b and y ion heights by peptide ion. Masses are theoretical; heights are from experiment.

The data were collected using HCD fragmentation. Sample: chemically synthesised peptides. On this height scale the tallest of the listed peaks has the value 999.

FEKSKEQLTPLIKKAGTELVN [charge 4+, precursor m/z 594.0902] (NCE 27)
[133.06, 999](y1) [232.13, 197](y2) [277.12, 122](b2) [495.77, 50](b8++) [536.82, 141](y10++) [546.29, 448](b9++) [575.30, 20](y5) [594.82, 177](b10++)
[651.36, 203](b11++) [677.05, 172](b18+++) [699.75, 47](y19+++) [703.36, 45](y7) [707.90, 77](b12++) [714.74, 905](b19+++) [742.76, 27](y20+++) [747.77, 442](b20+++)
[812.99, 61](y15++) [941.55, 37](y17++) [990.53, 42](b8) [1071.61, 57](b19++) [1091.57, 129](b9)

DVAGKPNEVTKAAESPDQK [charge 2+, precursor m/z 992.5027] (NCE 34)
[215.10, 757](b2) [275.17, 655](y2) [286.14, 314](b3) [343.16, 402](b4) [487.25, 999](y4) [574.28, 887](y5) [703.33, 198](y6) [757.38, 255](y14++)
[774.36, 384](y7) [821.43, 274](y15++) [845.40, 460](y8) [885.46, 250](y17++) [910.46, 188](b9) [973.49, 182](y9) [1074.54, 298](y10) [1513.75, 574](y14)

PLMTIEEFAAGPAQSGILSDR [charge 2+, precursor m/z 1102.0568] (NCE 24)
[175.12, 87](y1) [211.14, 152](b2) [290.15, 58](y2) [342.18, 118](b3) [377.18, 188](y3) [443.23, 203](b4) [490.26, 171](y4) [556.32, 142](b5)
[603.35, 14](y5) [660.37, 87](y6) [685.36, 157](b6) [747.40, 156](y7) [814.40, 215](b7) [875.46, 82](y8) [946.50, 20](y9) [961.47, 227](b8)
[996.99, 19](y19++) [1032.51, 278](b9) [1043.55, 504](y10) [1100.57, 999](y11) [1103.54, 354](b10) [1160.57, 145](b11) [1171.61, 544](y12) [1242.64, 364](y13)
[1328.66, 23](b13) [1389.71, 218](y14) [1456.71, 23](b14) [1518.75, 140](y15) [1543.75, 19](b15) [1647.80, 177](y16) [1713.85, 19](b17) [1760.88, 31](y17)
[1861.93, 31](y18)

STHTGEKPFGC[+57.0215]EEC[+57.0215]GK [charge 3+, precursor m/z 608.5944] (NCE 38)
[147.11, 592](y1) [189.09, 207](b2) [204.13, 498](y2) [326.15, 239](b3) [364.16, 695](y3) [427.19, 227](b4) [493.21, 231](y4) [542.22, 236](y9++)
[613.26, 234](b6) [749.82, 248](y13++) [839.30, 845](y7) [986.37, 527](y8) [1083.42, 999](y9)

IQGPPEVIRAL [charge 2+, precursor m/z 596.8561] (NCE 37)
[132.10, 5](y1) [203.14, 5](y2) [242.15, 129](b2) [299.17, 39](b3) [359.24, 53](y3) [399.25, 90](y7++) [447.77, 255](y8++) [472.32, 68](y4)
[531.31, 72](b10++) [571.39, 118](y5) [700.44, 77](y6) [797.49, 478](y7) [894.54, 194](y8) [951.56, 999](y9) [1079.62, 34](y10)

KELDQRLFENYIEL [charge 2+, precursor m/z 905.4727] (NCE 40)
[132.10, 361](y1) [258.14, 216](b2) [371.23, 203](b3) [486.26, 350](b4) [515.79, 78](b8++) [580.31, 368](b9++) [614.31, 113](b5) [637.33, 999](b10++)
[718.86, 192](b11++) [770.42, 357](b6) [883.50, 123](b7) [1030.57, 180](b8) [1159.61, 372](b9) [1273.65, 494](b10) [1324.69, 133](y10)

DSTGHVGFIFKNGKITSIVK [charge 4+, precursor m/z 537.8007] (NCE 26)
[147.11, 165](y1) [203.07, 223](b2) [246.18, 34](y2) [299.14, 9](b6++) [327.65, 9](b7++) [330.72, 79](y6++) [363.23, 9](y10+++) [401.18, 16](b8++)
[412.26, 40](y11+++) [446.30, 43](y4) [449.95, 37](y12+++) [457.72, 11](b9++) [480.30, 46](y9++) [496.92, 9](b14+++) [498.19, 32](b5) [498.97, 31](y13+++)
[517.98, 32](y14+++) [534.62, 39](b15+++) [544.35, 82](y10++) [547.34, 165](y5) [568.30, 18](b16+++) [596.69, 144](y16+++) [597.26, 15](b6) [615.70, 394](y17+++)
[617.88, 249](y11++) [649.38, 999](y18+++) [668.03, 23](b19+++) [678.39, 182](y19+++) [744.88, 76](b14++) [747.96, 23](y13++) [776.47, 84](y14++) [801.35, 79](b8)
[826.00, 40](y15++) [914.44, 38](b9)